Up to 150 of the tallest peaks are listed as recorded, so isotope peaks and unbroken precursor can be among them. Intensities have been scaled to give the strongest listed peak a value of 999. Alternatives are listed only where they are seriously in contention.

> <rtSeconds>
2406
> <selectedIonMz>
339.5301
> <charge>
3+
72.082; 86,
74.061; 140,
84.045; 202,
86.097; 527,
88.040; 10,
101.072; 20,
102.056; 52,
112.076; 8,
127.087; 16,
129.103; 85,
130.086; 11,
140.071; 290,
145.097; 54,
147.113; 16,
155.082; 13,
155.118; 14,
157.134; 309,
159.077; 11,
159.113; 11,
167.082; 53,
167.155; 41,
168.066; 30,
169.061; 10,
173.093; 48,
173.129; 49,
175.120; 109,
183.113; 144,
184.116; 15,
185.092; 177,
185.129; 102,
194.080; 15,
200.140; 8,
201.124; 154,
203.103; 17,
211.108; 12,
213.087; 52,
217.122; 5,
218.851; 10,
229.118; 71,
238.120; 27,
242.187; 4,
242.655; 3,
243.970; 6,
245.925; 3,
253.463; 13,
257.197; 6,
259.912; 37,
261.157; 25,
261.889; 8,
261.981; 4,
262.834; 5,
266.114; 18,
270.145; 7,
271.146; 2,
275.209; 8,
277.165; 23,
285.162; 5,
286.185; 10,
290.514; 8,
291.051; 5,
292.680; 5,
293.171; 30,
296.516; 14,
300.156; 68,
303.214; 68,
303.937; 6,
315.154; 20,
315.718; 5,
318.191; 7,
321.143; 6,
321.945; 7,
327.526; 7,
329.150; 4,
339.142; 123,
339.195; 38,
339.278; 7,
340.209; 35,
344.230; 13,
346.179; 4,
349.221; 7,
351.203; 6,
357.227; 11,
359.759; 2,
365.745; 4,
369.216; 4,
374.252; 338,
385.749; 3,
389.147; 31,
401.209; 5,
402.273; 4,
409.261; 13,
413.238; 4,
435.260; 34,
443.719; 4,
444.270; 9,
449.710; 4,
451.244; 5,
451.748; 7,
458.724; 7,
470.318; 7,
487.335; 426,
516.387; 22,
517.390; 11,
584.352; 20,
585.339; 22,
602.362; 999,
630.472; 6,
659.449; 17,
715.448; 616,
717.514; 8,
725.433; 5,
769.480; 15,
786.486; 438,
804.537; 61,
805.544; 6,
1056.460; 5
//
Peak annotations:
147.11 → y1 +K
74.06 → y1 2+
303.21 → y2 +R
374.25 → y3 +A
487.34 → y4 +I
602.36 → y5 +D
715.45 → y6 +L
786.49 → y7 +A
262.83 → y7 3+
444.27 → y8 2+ +T
296.52 → y8 3+
129.10 → y1-H2O
130.09 → y1-NH3
286.19 → y2-NH3
357.23 → y3-NH3
584.35 → y5-H2O
585.34 → y5-NH3
292.68 → y5-H2O 2+
293.17 → y5-NH3 2+
349.22 → y6-H2O 2+
435.26 → y8-H2O 2+
213.09 → b2-H2O
102.06 → a1
203.10 → a2
145.10 → internal-TA-CO
155.08 → internal-TA-H2O
157.13 → internal-AL-CO
173.09 → internal-TA
185.13 → internal-AL
201.12 → internal-LD-CO
229.12 → internal-LD
300.16 → internal-ALD
413.24 → internal-ALDI
84.05 → E-H2O immonium
86.10 → L/I immonium
88.04 → D immonium
What it could be:
1) ETALDIARK, very strong
Modified residues: none
Matched intensity: 72%
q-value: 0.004
Organism: Homo sapiens
Order not fixed by the main ion series: none

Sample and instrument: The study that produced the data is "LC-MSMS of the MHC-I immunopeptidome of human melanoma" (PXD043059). Source organism: Homo sapiens. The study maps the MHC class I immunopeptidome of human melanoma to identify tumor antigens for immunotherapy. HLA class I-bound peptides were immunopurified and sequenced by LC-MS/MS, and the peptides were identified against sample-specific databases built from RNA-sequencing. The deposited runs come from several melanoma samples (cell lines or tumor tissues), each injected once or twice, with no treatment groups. Sample details: extract: MHC class I immunoprecipitated peptides. Which protease was used? None; the peptides were measured undigested. Measured on orbitrap.